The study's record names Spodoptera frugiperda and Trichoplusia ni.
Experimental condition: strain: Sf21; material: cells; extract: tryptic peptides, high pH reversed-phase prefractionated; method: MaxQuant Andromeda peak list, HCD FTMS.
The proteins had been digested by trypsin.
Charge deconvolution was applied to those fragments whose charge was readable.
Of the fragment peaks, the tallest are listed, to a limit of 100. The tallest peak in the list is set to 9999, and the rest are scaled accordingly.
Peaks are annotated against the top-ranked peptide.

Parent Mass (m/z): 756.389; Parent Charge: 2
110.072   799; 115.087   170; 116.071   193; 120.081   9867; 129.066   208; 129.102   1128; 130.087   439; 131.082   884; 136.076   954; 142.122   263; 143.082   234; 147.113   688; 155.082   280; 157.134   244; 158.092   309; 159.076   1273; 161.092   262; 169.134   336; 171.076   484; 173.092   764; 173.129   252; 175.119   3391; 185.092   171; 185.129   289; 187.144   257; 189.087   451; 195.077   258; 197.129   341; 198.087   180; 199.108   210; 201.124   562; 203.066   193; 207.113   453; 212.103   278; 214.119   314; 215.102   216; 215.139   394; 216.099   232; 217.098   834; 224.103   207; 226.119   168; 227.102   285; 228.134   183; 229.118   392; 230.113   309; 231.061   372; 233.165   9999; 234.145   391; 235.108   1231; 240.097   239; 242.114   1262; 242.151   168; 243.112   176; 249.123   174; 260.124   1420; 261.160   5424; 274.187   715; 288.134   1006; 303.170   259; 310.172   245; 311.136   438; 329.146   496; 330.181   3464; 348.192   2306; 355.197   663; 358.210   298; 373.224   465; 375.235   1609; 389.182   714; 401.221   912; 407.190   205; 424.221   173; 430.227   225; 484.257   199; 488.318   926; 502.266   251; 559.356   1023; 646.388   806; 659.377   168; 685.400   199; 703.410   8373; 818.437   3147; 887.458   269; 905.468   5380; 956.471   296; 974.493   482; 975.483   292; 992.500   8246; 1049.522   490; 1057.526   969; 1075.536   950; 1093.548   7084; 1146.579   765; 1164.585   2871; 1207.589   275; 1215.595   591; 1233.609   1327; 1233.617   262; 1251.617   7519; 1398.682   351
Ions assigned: 175.119 y1; 274.187 y2; 375.235 y3; 488.318 y4; 559.356 y5; 646.388 y6; 703.410 y7; 818.437 y8; 905.468 y9; 992.500 y10; 1093.548 y11; 1164.585 y12; 1251.617 y13; 1398.682 y14; 261.160 b2; 348.192 b3; 158.092 y1-NH3; 358.210 y3-NH3; 685.400 y7-H2O; 887.458 y9-H2O; 974.493 y10-H2O; 975.483 y10-NH3; 1075.536 y11-H2O; 1146.579 y12-H2O; 1233.609 y13-H2O; 330.181 b3-H2O; 401.221 b4-H2O; 502.266 b5-H2O; 233.165 a2; 131.082 int(SA-CO); 155.082 int(AT-H2O); 157.134 int(AL-CO); 159.076 int(SA); 161.092 int(TS-CO); 171.076 int(TS-H2O); 173.092 int(AT); 173.129 int(TV-CO); 185.129 int(AL); 187.144 int(LT-CO); 189.087 int(TS); 197.129 int(LT-H2O); 198.087 int(GSA-H2O); 201.124 int(TV); 203.066 int(SD); 207.113 int(FS-CO); 215.139 int(LT); 216.099 int(GSA); 217.098 int(FS-H2O); 235.108 int(FS); 242.114 int(SAT-H2O); 260.124 int(SAT); 407.190 int(FSAT); 120.081 Imm-F
Sequence: LFSATSSDGSALTVR
Conf.: secure, 99%
Modified residues: none; Share of listed intensity explained: 85%; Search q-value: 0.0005; Protein match: DNA-directed RNA polymerase III subunit RPC5 (LOC118264291, A0A2H1VIS8); Taxon: Spodoptera frugiperda; Precursor neutral mass: 1510.763 Da; Residues whose order the peaks leave open: none